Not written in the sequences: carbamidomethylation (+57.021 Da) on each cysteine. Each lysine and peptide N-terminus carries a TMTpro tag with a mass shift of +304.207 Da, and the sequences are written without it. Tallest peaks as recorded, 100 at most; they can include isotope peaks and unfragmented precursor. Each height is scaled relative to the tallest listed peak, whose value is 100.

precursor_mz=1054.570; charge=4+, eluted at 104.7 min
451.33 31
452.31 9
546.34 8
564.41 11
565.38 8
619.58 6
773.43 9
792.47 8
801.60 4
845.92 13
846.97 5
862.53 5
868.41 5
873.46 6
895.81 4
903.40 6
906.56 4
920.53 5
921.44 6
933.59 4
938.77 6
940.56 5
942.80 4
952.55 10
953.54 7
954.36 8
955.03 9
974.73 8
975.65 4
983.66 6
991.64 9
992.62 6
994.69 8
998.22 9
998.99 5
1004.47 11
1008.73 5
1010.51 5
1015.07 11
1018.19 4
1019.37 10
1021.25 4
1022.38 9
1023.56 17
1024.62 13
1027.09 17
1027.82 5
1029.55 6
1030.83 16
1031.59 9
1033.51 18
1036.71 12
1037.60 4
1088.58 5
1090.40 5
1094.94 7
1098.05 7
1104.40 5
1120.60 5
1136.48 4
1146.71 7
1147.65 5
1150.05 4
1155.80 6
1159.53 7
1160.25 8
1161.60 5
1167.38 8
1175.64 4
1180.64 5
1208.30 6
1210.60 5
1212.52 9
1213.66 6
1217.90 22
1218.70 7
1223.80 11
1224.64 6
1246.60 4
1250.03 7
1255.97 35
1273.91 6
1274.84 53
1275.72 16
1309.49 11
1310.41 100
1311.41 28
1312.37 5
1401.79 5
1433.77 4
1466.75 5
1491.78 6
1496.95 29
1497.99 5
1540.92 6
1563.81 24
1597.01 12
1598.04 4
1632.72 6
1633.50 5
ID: EEIKEPENIN(+0.98)AALQETEAPYISIACDLIK - 80%; or EEIKEPEN(+0.98)INAALQETEAPYISIACDLIK - 15%
Localization is not certain.
Source protein: Reticulon-4 (RTN4, Q9NQC3) | Location: 675-703
Marked peaks, taking the likeliest candidate: 451.33 is y1 +K; 564.41 is y2 +I; 792.47 is y4 +DL; 952.55 is y5 +C; 1023.56 is y6 +A; 1223.80 is y8 +SI; 845.92 is b9²⁺; 1274.84 is b17²⁺; 1310.41 is b18²⁺ +A; 1496.95 is b21²⁺ +PYI; 1597.01 is b23²⁺ or y11; 452.31 is y1 isotope; 953.54 is y5 isotope; 1024.62 is y6 isotope; 1224.64 is y8 isotope

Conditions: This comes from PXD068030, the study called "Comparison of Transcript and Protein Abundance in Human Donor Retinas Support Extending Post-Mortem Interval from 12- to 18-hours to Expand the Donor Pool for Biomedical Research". Taxonomy: Homo sapiens. Conditions of this sample: material: retina (macular punch inferior to fovea); mixed in multiplex: post-mortem interval 12 h and 18 h, 7 donors; fraction: high pH fraction 25% acetonitrile. Proteins were subjected to digestion with trypsin. The peptide ions were fragmented by CID; the mass spectrometer was Orbitrap Eclipse. Fragment m/z values are accurate only to about 0.5.